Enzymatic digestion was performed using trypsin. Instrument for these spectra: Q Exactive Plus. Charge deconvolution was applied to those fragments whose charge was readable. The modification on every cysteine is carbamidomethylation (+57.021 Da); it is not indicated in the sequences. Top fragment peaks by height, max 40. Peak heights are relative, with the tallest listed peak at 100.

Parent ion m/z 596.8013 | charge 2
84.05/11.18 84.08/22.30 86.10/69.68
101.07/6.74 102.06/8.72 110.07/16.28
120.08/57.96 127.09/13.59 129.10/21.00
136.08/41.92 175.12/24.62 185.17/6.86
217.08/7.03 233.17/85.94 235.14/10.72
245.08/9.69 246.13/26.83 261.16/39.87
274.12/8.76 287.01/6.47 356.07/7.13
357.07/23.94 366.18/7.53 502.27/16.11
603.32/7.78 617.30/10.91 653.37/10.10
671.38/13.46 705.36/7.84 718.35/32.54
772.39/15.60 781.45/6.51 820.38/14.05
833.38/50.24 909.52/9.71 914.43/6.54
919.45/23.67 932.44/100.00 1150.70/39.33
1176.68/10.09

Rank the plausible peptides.
FIVDTDQAQR (0.99)

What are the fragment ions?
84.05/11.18 [Imm-Q-NH3] 84.08/22.30 [?] 86.10/69.68 [Imm-L/I]
101.07/6.74 [Imm-Q] 102.06/8.72 [?] 110.07/16.28 [?]
120.08/57.96 [Imm-F] 127.09/13.59 [?] 129.10/21.00 [?]
136.08/41.92 [?] 175.12/24.62 [y1] 185.17/6.86 [?]
217.08/7.03 [internal-DT] 233.17/85.94 [a2] 235.14/10.72 [?]
245.08/9.69 [?] 246.13/26.83 [?] 261.16/39.87 [b2]
274.12/8.76 [?] 287.01/6.47 [?] 356.07/7.13 [?]
357.07/23.94 [?] 366.18/7.53 [?] 502.27/16.11 [y4]
603.32/7.78 [?] 617.30/10.91 [y5] 653.37/10.10 [?]
671.38/13.46 [?] 705.36/7.84 [?] 718.35/32.54 [y6]
772.39/15.60 [?] 781.45/6.51 [?] 820.38/14.05 [?]
833.38/50.24 [y7] 909.52/9.71 [?] 914.43/6.54 [y8-H2O]
919.45/23.67 [?] 932.44/100.00 [y8] 1150.70/39.33 [?]
1176.68/10.09 [?]

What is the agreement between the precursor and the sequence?
The error is -0.3 ppm, given a calculated m/z of 596.8015.

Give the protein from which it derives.
Guanosine-5'-triphosphate,3'-diphosphate pyrophosphatase (P3S46_05555, A0AAW6NLC9), residues 74 to 83; number of other genes with the same peptide: 1.

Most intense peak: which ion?
The annotation at m/z 932.44 is y8, which stands for the last 8 residues (VDTDQAQR), charge 1+.